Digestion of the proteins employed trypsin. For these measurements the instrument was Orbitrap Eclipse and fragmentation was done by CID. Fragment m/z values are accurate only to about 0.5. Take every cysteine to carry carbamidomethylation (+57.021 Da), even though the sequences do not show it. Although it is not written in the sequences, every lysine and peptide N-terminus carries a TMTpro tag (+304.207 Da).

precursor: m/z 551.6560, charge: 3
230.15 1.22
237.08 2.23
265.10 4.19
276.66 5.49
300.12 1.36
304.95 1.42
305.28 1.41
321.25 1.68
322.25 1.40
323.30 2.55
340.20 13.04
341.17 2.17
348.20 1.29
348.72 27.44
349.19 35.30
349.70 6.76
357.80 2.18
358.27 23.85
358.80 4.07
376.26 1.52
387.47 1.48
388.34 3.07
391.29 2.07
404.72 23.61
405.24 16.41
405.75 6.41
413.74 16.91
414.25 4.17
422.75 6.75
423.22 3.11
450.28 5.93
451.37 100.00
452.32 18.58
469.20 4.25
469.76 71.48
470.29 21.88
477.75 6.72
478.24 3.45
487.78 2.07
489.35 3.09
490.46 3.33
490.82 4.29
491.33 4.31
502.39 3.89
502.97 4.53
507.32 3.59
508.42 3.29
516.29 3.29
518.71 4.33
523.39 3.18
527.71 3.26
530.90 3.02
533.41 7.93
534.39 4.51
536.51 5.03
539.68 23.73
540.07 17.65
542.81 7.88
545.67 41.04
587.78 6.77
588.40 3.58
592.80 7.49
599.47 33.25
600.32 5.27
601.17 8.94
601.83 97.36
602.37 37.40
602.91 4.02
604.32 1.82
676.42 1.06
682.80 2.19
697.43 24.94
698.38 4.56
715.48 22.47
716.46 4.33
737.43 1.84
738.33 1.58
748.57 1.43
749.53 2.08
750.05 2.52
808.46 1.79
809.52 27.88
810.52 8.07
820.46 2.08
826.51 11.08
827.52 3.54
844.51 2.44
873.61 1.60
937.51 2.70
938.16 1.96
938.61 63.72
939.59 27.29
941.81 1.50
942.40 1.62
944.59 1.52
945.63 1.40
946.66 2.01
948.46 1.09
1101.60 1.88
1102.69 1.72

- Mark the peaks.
  451.37: y1, 715.48: y3, 358.27: y3²⁺, 844.51: y4, 422.75: y4²⁺, 599.47: b2, 348.72: b3²⁺, 809.52: b4, 405.24: b4²⁺, 938.61: b5, 469.76: b5²⁺, 1101.60: b6, 697.43: y3-H2O, 826.51: y4-H2O, 413.74: y4-H2O²⁺, 601.83: b7²⁺ or y7²⁺, 545.67: precursor-H2O³⁺, 600.32: b2 iso1, 698.38: y3-H2O iso1, 716.46: y3 iso1, 810.52: b4 iso1, 939.59: b5 iso1

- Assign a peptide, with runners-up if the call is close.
  FFPLEYTK, confident, 99%

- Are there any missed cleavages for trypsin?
  No site was missed.

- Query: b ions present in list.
  b2, b3, b4, b5 and b6.